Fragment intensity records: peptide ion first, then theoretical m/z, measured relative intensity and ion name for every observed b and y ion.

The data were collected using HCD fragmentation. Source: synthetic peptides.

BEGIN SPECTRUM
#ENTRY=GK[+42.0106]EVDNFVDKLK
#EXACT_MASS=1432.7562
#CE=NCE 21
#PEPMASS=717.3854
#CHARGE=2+
No.,mz,RelativeIntensity,Annotation
1,147.113,26,y1
2,228.134,74,b2
3,260.197,19,y2
4,357.177,64,b3
5,388.292,58,y3
6,456.245,26,b4
7,503.319,20,y4
8,571.272,58,b5
9,602.387,12,y5
10,603.822,37,y10^2
11,644.333,11,b11^2
12,685.315,8,b6
13,688.875,22,y11^2
14,832.384,9,b7
15,863.499,100,y7
16,978.525,73,y8
17,1046.479,49,b9
18,1077.594,63,y9
19,1174.574,8,b10
20,1206.636,78,y10
21,1287.658,48,b11
END SPECTRUM

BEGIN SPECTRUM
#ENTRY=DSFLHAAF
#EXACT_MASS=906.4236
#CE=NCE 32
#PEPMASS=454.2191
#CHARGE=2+
No.,mz,RelativeIntensity,Annotation
1,166.086,100,y1
2,203.066,17,b2
3,237.123,5,y2
4,350.135,4,b3
5,445.219,22,y4
6,558.303,16,y5
7,671.315,15,b6
8,705.372,8,y6
9,742.352,8,b7
10,792.404,5,y7
END SPECTRUM

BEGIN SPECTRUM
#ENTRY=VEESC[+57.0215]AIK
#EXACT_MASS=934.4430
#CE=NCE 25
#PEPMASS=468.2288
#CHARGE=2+
No.,mz,RelativeIntensity,Annotation
1,147.113,7,y1
2,229.118,55,b2
3,260.197,5,y2
4,331.234,4,y3
5,358.161,4,b3
6,418.695,2,y7^2
7,491.265,5,y4
8,578.297,21,y5
9,676.261,2,b6
10,707.339,100,y6
11,836.382,44,y7
END SPECTRUM

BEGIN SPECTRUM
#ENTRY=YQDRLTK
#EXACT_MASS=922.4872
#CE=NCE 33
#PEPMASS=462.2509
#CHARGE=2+
No.,mz,RelativeIntensity,Annotation
1,147.113,57,y1
2,248.160,18,y2
3,292.129,14,b2
4,338.674,2,b5^2
5,380.719,11,y6^2
6,407.156,7,b3
7,517.346,26,y4
8,563.257,29,b4
9,632.373,100,y5
10,676.341,14,b5
11,760.431,93,y6
12,777.389,20,b6
END SPECTRUM

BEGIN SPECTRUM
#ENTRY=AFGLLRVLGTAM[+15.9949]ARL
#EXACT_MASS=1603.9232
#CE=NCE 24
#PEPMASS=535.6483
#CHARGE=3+
No.,mz,RelativeIntensity,Annotation
1,219.113,16,b2
2,276.134,6,b3
3,329.705,1,b6^2
4,339.684,1,y6^2
5,379.240,2,b7^2
6,389.218,2,b4
7,435.782,2,b8^2
8,506.276,4,y4
9,552.321,4,y10^2
10,577.313,3,y5
11,608.863,18,y11^2
12,665.405,6,y12^2
13,678.360,1,y6
14,693.916,100,y13^2
15,735.382,8,y7
16,757.472,3,b7
17,767.450,5,y14^2
END SPECTRUM

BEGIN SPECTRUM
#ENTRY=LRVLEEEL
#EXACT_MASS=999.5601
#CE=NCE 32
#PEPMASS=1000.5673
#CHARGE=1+
No.,mz,RelativeIntensity,Annotation
1,270.192,9,b2
2,369.261,5,b3
3,611.388,16,b5
4,740.430,18,b6
5,869.473,15,b7
6,887.483,100,y7
END SPECTRUM

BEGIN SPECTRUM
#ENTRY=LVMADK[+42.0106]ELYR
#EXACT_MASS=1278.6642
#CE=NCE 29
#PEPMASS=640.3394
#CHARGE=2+
No.,mz,RelativeIntensity,Annotation
1,175.119,6,y1
2,213.160,55,b2
3,338.182,11,y2
4,344.200,7,b3
5,415.237,2,b4
6,433.224,3,y6^2
7,451.266,7,y3
8,468.743,5,y7^2
9,534.263,26,y8^2
10,580.309,12,y4
11,750.414,18,y5
12,865.441,37,y6
13,936.479,56,y7
14,1067.519,100,y8
15,1166.587,6,y9
END SPECTRUM

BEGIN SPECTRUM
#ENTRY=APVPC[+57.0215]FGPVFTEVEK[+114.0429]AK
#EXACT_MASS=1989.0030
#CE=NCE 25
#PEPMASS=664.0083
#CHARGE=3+
No.,mz,RelativeIntensity,Annotation
1,147.113,8,y1
2,169.097,14,b2
3,218.150,7,y2
4,268.166,23,b3
5,344.703,4,y5^2
6,409.224,3,y6^2
7,459.748,21,y7^2
8,460.288,18,y3
9,525.249,5,b5
10,533.282,22,y8^2
11,589.330,47,y4
12,659.854,3,y11^2
13,672.317,6,b6
14,688.399,62,y5
15,729.339,43,b7
16,733.388,3,y12^2
17,817.441,55,y6
18,861.930,62,y14^2
19,911.464,8,y15^2
20,918.489,53,y7
21,925.460,100,b9
22,1065.557,28,y8
23,1072.528,31,b10
24,1173.576,5,b11
25,1302.619,10,b12
END SPECTRUM

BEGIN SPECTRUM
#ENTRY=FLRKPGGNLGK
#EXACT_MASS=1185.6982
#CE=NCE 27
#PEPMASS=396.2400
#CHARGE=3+
No.,mz,RelativeIntensity,Annotation
1,147.113,38,y1
2,204.134,29,y2
3,261.160,11,b2
4,273.182,8,b4^2
5,317.218,9,y3
6,321.682,47,y7^2
7,350.219,3,b6^2
8,378.729,4,b7^2
9,385.730,4,y8^2
10,417.261,13,b3
11,431.261,4,y4
12,435.751,45,b8^2
13,463.780,58,y9^2
14,488.283,11,y5
15,492.293,27,b9^2
16,520.322,100,y10^2
17,520.804,98,b10^2
18,545.304,21,y6
19,545.356,32,b4
20,642.357,20,y7
21,699.430,2,b6
22,756.452,4,b7
23,770.452,1,y8
24,870.494,5,b8
END SPECTRUM

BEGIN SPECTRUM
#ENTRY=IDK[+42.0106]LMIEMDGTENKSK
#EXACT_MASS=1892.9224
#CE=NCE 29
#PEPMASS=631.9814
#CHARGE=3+
No.,mz,RelativeIntensity,Annotation
1,147.113,10,y1
2,229.118,19,b2
3,234.145,15,y2
4,303.166,1,y5^2
5,353.690,2,y6^2
6,362.240,6,y3
7,378.720,2,b6^2
8,382.201,21,y7^2
9,399.224,100,b3
10,439.714,9,y8^2
11,443.241,1,b7^2
12,476.283,13,y4
13,505.235,20,y9^2
14,512.308,20,b4
15,569.756,16,y10^2
16,605.325,11,y5
17,626.298,31,y11^2
18,643.348,35,b5
19,691.818,67,y12^2
20,706.373,8,y6
21,748.360,57,y13^2
22,756.432,9,b6
23,763.394,50,y7
24,833.413,41,y14^2
25,878.421,50,y8
26,885.475,9,b7
27,890.926,79,y15^2
28,1009.462,41,y9
29,1138.505,41,y10
30,1251.589,24,y11
31,1382.629,19,y12
32,1495.713,7,y13
END SPECTRUM

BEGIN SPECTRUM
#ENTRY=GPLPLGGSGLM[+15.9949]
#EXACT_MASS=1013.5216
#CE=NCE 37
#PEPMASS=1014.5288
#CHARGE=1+
No.,mz,RelativeIntensity,Annotation
1,155.081,72,b2
2,166.053,100,y1
3,268.166,92,b3
4,279.137,44,y2
5,336.159,24,y3
6,365.218,25,b4
7,423.191,18,y4
8,478.302,9,b5
9,480.212,7,y5
10,535.324,6,b6
11,537.234,20,y6
12,592.345,5,b7
13,650.318,7,y7
14,679.377,3,b8
15,736.399,3,b9
16,747.371,37,y8
17,849.483,2,b10
18,860.455,1,y9
END SPECTRUM

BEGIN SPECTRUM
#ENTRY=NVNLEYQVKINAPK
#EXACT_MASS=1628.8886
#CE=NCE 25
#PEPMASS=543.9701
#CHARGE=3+
No.,mz,RelativeIntensity,Annotation
1,214.119,21,b2
2,244.166,6,y2
3,315.203,1,y3
4,328.162,3,b3
5,429.246,2,y4
6,530.811,10,y9^2
7,542.330,3,y5
8,595.332,13,y10^2
9,651.874,17,y11^2
10,670.425,3,y6
11,708.896,100,y12^2
12,758.430,3,y13^2
13,769.493,2,y7
14,897.552,2,y8
15,1060.615,3,y9
16,1189.658,2,y10
END SPECTRUM

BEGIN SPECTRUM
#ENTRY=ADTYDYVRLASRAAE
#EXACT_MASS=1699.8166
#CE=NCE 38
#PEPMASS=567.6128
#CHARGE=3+
No.,mz,RelativeIntensity,Annotation
1,148.060,15,y1
2,187.071,28,b2
3,219.098,6,y2
4,288.119,6,b3
5,437.249,7,y8^2
6,446.236,2,y4
7,486.783,12,y9^2
8,533.268,8,y5
9,568.315,100,y10^2
10,604.305,12,y6
11,625.828,95,y11^2
12,707.360,67,y12^2
13,717.389,14,y7
14,741.870,3,b13^2
15,757.884,70,y13^2
16,815.397,24,y14^2
END SPECTRUM